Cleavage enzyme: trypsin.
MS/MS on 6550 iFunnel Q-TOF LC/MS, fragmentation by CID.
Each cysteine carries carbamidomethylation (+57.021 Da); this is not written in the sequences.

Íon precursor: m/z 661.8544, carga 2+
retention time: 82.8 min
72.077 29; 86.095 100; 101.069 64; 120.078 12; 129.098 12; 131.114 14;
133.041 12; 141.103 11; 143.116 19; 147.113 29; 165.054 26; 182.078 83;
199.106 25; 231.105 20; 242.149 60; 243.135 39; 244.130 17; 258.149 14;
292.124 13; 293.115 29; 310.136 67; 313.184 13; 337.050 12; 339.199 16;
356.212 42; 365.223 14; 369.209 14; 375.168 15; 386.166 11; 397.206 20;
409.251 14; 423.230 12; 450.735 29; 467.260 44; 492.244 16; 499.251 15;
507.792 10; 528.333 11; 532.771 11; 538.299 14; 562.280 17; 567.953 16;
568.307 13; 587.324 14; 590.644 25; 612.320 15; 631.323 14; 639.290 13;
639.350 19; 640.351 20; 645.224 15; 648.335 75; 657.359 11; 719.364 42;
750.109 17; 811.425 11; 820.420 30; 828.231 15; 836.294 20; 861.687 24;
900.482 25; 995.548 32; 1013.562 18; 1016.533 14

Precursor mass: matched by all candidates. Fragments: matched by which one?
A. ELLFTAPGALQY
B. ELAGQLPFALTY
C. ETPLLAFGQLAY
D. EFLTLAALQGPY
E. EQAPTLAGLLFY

A = ELLFTAPGALQY. Matches (b and y ions) = 10 for A, 3 for B, 2 for C, 3 for D and 1 for E.

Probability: 99%
Peak assignments: 86.095 is L/I immonium, 101.069 is Q immonium, 120.078 is F immonium, 182.078 is y1, 242.149 is internal LQ, 243.135 is b2, 293.115 is y2-NH3, 310.136 is y2, 313.184 is internal ALQ, 339.199 is internal PGAL, 356.212 is b3, 423.230 is y3, 467.260 is internal PGALQ, 648.335 is y6, 657.359 is b6-H2O, 719.364 is y7, 811.425 is b8-H2O, 820.420 is y8, 900.482 is b9, 995.548 is b10-H2O, 1013.562 is b10